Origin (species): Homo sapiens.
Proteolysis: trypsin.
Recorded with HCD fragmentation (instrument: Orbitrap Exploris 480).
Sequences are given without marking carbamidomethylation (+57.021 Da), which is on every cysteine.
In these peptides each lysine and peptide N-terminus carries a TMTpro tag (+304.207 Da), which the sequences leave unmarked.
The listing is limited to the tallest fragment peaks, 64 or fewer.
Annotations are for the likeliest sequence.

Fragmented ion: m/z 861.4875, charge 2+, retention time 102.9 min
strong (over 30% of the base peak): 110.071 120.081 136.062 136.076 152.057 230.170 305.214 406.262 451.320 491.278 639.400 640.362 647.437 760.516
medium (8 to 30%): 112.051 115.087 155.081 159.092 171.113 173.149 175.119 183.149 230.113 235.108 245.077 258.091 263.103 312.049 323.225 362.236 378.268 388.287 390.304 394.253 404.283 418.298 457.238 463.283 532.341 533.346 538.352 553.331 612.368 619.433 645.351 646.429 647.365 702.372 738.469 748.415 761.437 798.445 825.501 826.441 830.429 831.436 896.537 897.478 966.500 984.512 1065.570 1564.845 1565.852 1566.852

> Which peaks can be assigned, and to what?
y1	451.320
y2	538.352
y3	639.400
y4	738.469
y5	825.501
y6	896.537
b1	406.262
b2	553.331
b3	640.362
b4	826.441
b5	897.478
b6	984.512
b6-H2O	966.500
b7-H2O	1065.570
a1	378.268
a3	612.368
a4	798.445
immonium F	120.081
immonium W	159.092
tag ion	305.214

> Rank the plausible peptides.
{"TFSWASVTSK": "very strong"}

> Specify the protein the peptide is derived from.
Ras GTPase-activating protein-binding protein 1 (G3BP1, Q13283), residues 248 to 257.